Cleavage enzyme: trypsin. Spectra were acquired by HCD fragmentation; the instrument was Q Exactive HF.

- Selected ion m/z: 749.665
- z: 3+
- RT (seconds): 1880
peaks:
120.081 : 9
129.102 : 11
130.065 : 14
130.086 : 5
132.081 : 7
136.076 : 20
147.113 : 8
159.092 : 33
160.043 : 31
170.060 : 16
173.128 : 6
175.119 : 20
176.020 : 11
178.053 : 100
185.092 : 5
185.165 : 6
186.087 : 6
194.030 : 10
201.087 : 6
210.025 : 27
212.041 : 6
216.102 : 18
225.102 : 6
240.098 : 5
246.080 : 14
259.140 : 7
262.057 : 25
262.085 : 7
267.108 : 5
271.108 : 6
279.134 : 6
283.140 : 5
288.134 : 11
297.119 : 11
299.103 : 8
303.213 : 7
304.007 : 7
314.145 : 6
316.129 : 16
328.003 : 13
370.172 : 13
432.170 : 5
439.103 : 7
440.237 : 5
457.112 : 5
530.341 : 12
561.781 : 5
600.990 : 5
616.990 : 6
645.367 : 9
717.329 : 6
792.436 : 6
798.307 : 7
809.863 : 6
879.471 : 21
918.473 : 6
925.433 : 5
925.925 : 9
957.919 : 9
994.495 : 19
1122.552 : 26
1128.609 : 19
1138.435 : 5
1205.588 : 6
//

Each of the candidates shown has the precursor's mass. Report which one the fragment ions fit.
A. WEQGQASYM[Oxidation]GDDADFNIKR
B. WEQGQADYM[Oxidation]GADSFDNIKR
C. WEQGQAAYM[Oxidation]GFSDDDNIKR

The answer is B, WEQGQADYM[Oxidation]GADSFDNIKR.

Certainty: very high
Explained peaks:
120.081,imm F
136.076,imm Y
159.092,imm W
175.119,y1
288.134,a2
303.213,y2
314.145,int. QGQ
316.129,b2
440.237,y7(2+)
530.341,y4
561.781,y10(2+)
645.367,y5
792.436,y6
798.307,b7-NH3
809.863,y14(2+)
879.471,y7
957.919,y17-NH3(2+)
994.495,y8
1122.552,y10
1205.588,y11-CH4SO